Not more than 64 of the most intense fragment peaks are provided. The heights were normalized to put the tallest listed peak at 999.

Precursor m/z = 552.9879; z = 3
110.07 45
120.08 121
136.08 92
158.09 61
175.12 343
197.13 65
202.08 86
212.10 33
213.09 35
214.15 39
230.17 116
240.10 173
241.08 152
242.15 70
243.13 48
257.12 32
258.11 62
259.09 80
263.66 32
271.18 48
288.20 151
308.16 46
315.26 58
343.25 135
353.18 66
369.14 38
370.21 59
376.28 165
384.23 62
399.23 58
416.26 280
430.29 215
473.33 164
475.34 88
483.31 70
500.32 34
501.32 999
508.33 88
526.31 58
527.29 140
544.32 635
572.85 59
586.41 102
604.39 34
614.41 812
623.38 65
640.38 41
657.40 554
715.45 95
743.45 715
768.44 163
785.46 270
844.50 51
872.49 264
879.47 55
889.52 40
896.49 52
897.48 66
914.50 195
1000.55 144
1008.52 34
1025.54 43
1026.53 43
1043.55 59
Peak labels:
175.12 → y(1)
288.20 → y(2)
416.26 → y(3)
544.32 → y(4)
657.40 → y(5)
785.46 → y(6)
914.50 → y(7)
1043.55 → y(8)
343.25 → b(1)
430.29 → b(2)
501.32 → b(3)
614.41 → b(4)
743.45 → b(5)
872.49 → b(6)
1000.55 → b(7)
158.09 → y(1)-NH3
271.18 → y(2)-NH3
399.23 → y(3)-NH3
526.31 → y(4)-H2O
527.29 → y(4)-NH3
640.38 → y(5)-NH3
768.44 → y(6)-NH3
896.49 → y(7)-H2O
897.48 → y(7)-NH3
1025.54 → y(8)-H2O
1026.53 → y(8)-NH3
483.31 → b(3)-H2O
315.26 → a(1)
473.33 → a(3)
586.41 → a(4)
715.45 → a(5)
844.50 → a(6)
214.15 → internal QL-CO
240.10 → internal EQ-H2O
241.08 → internal EE-H2O
242.15 → internal QL
243.13 → internal LE
257.12 → internal QQ
258.11 → internal EQ
259.09 → internal EE
370.21 → internal QLQ
230.17 → intact tag
Sequence: [TMT6plex]-ISALEEQLQQIR (very high)
Chemical formula: C69[13C]4H126N19[15N]O23 | Precursor error: +0.6 ppm | Share of listed intensity explained: 85% | Protein: Keratin, type I cytoskeletal 10 (KRT10, P13645) | Measured neutral mass: 1655.942 Da | Residues the ladder does not order: none

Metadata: Material from Chryseobacterium sp. P567 was analysed. Enzyme used for proteolysis: trypsin. Acquisition: HCD on Orbitrap Exploris 480.